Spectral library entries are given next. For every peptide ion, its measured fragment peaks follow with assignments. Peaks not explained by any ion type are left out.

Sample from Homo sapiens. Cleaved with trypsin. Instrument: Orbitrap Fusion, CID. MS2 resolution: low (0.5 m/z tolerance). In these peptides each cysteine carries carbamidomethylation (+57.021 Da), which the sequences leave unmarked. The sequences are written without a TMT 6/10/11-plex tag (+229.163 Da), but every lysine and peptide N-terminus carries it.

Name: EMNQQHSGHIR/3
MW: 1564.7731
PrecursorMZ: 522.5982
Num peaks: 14
359.23 17 b1
482.35 29 y4
490.42 54 b6-H2O++ or b2
499.35 26 b6++
516.68 100 parent-H2O+++
569.29 51 y5
570.23 20 y5 isotope
604.28 19 b3 or y10++
639.94 24 b9++
696.56 24 b10++
706.31 49 y6
707.38 20 y6 isotope
732.33 20 b4
860.41 29 b5
ID confidence: confident

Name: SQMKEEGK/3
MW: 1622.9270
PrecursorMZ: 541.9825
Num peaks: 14
376.29 9 y1
433.39 62 y2
434.19 12 y2 isotope
445.25 16 b2
467.40 34 b4++
524.90 36 y5++
532.00 55 b5++
536.30 72 parent-H2O+++
562.34 32 y3
576.41 15 b3
590.34 38 y6++
596.49 100 b6++
654.60 34 y7++
691.36 16 y4
ID confidence: confident

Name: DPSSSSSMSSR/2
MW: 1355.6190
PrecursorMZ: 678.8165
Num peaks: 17
345.24 52 b1
529.27 3 b3
670.02 27 parent-H2O++
703.35 3 b5
741.41 2 y7
790.41 3 b6
828.43 3 y8
859.39 3 b7-H2O
877.40 4 b7
994.44 5 y10-H2O
1008.51 5 b8
1009.43 3 b8 isotope
1012.47 100 y10
1013.48 44 y10 isotope
1095.49 3 b9
1096.52 2 b9 isotope
1182.52 4 b10
ID confidence: confident